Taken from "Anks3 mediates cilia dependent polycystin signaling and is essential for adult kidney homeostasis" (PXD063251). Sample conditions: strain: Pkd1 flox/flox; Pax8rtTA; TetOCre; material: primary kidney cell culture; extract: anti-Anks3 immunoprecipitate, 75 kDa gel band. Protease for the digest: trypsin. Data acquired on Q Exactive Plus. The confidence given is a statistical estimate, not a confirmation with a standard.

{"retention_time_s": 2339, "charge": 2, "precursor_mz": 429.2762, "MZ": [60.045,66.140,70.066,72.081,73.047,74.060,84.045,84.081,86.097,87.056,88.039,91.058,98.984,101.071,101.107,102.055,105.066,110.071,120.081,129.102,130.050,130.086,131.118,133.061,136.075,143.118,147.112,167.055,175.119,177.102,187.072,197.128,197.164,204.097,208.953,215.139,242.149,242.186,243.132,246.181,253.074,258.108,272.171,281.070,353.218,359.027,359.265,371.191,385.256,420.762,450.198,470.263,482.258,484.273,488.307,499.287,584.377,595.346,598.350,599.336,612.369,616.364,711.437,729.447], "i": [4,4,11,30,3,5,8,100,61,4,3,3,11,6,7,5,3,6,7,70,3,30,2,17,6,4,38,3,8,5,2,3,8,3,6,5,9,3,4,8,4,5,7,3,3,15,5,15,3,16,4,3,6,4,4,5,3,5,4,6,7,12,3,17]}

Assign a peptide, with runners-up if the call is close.
KLQELVK
Confidence: 99%

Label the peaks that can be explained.
72.081 -> Imm-V | 84.045 -> Imm-E-18 | 84.081 -> Imm-K-17 | 86.097 -> Imm-L/I | 101.071 -> Imm-Q | 101.107 -> a1 | 102.055 -> Imm-E | 129.102 -> y1-18 | 130.086 -> y1-17 | 147.112 -> y1 | 242.186 -> b2 | 246.181 -> y2 | 353.218 -> b3-17 | 359.265 -> y3 | 371.191 -> internal LQE | 420.762 -> precursor-17^2+ | 470.263 -> internal QELV | 482.258 -> b4-17 | 484.273 -> internal LQEL | 488.307 -> y4 | 499.287 -> b4 | 584.377 -> a5 | 595.346 -> b5-17 | 598.350 -> y5-18 | 599.336 -> y5-17 | 612.369 -> b5 | 616.364 -> y5 | 711.437 -> b6 | 729.447 -> y6

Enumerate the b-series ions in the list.
b2, b4, b5 and b6.